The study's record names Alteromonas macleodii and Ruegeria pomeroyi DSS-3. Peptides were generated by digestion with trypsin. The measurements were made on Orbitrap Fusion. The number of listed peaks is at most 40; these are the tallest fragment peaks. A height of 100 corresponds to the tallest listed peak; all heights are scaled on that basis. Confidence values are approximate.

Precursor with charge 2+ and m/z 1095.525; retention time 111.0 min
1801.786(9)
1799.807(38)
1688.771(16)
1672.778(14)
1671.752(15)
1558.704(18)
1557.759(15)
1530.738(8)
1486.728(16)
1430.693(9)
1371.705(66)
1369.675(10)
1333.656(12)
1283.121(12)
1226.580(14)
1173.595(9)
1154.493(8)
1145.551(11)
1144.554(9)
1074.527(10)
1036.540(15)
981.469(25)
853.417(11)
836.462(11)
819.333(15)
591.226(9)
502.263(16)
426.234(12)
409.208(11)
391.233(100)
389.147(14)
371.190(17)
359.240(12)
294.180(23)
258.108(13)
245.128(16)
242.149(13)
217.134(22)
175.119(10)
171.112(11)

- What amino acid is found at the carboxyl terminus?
  Lysine, written K.

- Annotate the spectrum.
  [(391.233, "y3"), (1371.705, "y12"), (1799.807, "b17"), (294.180, "y2"), (217.134, "int(PF-28)"), (371.190, "b4"), (502.263, "y4-17"), (245.128, "int(PF)"), (1486.728, "y13"), (819.333, "b8"), (1671.752, "b16"), (1557.759, "y14"), (1036.540, "y9"), (389.147, "int(GAEM)"), (258.108, "int(GAE)"), (242.149, "b3"), (836.462, "y7"), (171.112, "b2"), (1173.595, "y10"), (1154.493, "b11")]

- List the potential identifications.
  IGAEMMADPTHAEGFLQPFK, secure

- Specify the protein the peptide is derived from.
  Mechanosensitive ion channel family protein (SPO1871, Q5LS97, Ruegeria pomeroyi), residues 649 to 668.

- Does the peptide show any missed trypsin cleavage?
  Zero missed sites.

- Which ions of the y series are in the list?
  y2, y3, y7, y9, y10, y12, y13 and y14.